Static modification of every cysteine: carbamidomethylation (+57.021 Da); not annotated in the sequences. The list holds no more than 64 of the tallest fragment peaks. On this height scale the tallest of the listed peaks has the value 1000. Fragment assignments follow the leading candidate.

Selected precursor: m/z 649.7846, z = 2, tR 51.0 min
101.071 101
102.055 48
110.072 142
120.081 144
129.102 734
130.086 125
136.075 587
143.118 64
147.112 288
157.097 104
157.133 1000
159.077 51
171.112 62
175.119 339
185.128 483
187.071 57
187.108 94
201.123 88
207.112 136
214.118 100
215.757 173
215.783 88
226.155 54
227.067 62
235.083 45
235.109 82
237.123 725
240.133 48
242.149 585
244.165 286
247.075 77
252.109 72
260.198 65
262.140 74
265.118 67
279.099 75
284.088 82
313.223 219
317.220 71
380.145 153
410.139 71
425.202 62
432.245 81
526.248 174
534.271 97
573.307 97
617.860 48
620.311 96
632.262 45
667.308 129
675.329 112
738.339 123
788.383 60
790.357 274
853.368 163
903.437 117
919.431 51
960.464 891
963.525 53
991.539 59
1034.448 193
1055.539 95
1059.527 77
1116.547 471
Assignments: y1-H2O (129.102); y1-NH3 (130.086); immonium Y (136.075); y1 (147.112); a2 (237.123); y2 (262.140); b2 (265.118); b3 (380.145); int(YDM) (410.139); y3 (425.202); y4 (526.248); y6 (788.383); y7 (919.431); y8 (1034.448)
Matches:
#1 TYDMYVTYDK | confident
Explained intensity: 29%
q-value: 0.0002
Observed mass: 1297.555 Da

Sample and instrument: Cleaved with trypsin. The spectra come from Q Exactive HF-X, and fragmentation was by HCD.